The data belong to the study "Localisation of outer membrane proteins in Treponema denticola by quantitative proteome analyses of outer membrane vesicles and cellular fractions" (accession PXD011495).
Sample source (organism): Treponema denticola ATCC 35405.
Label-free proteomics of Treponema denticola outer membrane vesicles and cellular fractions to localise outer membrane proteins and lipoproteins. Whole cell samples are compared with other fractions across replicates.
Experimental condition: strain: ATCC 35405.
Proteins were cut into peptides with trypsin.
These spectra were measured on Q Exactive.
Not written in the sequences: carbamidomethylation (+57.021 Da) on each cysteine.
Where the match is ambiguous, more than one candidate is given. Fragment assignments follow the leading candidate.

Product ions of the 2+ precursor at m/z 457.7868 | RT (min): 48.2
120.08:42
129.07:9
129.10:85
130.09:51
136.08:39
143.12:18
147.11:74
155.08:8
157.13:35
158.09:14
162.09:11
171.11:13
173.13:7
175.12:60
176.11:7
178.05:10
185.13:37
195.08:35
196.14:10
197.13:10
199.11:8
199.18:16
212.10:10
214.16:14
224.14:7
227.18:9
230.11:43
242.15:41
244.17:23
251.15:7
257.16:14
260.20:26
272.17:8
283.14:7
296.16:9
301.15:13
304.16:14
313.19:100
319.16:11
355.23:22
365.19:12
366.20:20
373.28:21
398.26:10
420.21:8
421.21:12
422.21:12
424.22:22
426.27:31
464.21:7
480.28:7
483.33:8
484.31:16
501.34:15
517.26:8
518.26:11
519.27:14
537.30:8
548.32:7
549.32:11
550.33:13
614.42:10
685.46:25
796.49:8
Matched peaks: y1-H2O at 129.10; y1-NH3 at 130.09; y1 at 147.11; b2-H2O at 212.10; b2 at 230.11; y2 at 260.20; b3-H2O at 283.14; b3 at 301.15; int(QAI) at 313.19; int(IQL) at 355.23; y3 at 373.28; int(AIQL) at 426.27; y4-H2O at 483.33; y4-NH3 at 484.31; y4 at 501.34; y5 at 614.42; y6 at 685.46; y7-NH3 at 796.49
Possible sequences:
1. TQAIQLIK, confident, 99%
Error: -0.7 ppm | From protein: Diadenylate cyclase (dacA, Q73LF5) | Neutral mass: 913.559 Da | Stretches of unproven order: T1-Q2